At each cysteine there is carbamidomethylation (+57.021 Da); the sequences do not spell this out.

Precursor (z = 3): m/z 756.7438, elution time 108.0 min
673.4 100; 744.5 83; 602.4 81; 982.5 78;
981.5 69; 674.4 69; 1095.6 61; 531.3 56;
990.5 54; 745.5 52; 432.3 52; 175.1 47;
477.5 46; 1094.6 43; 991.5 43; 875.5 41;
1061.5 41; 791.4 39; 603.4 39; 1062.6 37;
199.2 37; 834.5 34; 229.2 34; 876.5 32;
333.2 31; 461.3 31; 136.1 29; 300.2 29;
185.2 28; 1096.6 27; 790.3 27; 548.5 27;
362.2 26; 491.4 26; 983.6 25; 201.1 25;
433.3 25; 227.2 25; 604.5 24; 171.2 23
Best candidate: IIDHQGLGFLLADMAAAVVSAR [near certain, 99%]
Mods: none | Formula: C101H166N28O29S | Error: -0.0 ppm | Explained intensity: 58% | From protein: Acyl-CoA dehydrogenase (MSMEG_0108, A0QNN6) | Residues: 275-296 | Protein's organism: Mycolicibacterium smegmatis
Ion assignments:
- 175.1: y1
- 199.2: a2
- 227.2: b2
- 333.2: y3
- 432.3: y4
- 461.3: b4-H2O
- 491.4: b9^2
- 531.3: y5
- 602.4: y6
- 603.4: y6 13C
- 673.4: y7
- 744.5: y8
- 745.5: y8 13C
- 834.5: b8
- 875.5: y9
- 981.5: b9
- 990.5: y10
- 991.5: y10 13C
- 1061.5: y11
- 1094.6: b10

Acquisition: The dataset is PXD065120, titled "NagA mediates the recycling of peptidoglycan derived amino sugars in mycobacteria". Sample organism: Mycolicibacterium smegmatis. Digested with trypsin. Measurements were performed with Orbitrap Fusion as the instrument. The fragment scans are low resolution (about ±0.5 m/z).